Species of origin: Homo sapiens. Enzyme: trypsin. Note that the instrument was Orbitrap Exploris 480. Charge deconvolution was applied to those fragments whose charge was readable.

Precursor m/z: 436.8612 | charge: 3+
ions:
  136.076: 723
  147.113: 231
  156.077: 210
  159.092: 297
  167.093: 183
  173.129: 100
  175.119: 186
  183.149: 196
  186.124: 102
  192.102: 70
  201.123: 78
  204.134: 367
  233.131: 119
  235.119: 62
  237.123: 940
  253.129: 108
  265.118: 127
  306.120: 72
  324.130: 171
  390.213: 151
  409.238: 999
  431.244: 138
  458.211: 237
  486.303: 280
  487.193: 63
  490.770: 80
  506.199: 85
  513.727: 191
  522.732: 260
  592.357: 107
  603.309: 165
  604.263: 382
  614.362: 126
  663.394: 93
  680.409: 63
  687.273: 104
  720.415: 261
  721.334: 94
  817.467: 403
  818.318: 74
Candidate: TYEH(+57.02)EAMWGK
ID confidence: very likely, 85%
PTMs: carbamidomethylation on H4 | Chemical formula: C58H81N15O18S | Calculated monoisotopic mass: 1307.5605 Da | Precursor error: +1.0 ppm | Protein: Serine-protein kinase ATM (ATM, Q13315) | Location: 2035-2044 | Neutral mass: 1307.562 Da | Residues the ladder does not order: E5-M7
Assignments: [(136.08, "immonium Y"), (147.11, "y1"), (159.09, "immonium W"), (186.12, "y2-H2O"), (204.13, "y2"), (237.12, "a2"), (265.12, "b2"), (306.12, "int. EH(+57.02)-H2O"), (324.13, "int. EH(+57.02)"), (390.21, "y3"), (458.21, "y7++"), (487.19, "int. YEH(+57.02)"), (513.73, "y8-H2O++"), (522.73, "y8++"), (604.26, "y9++"), (721.33, "y6")]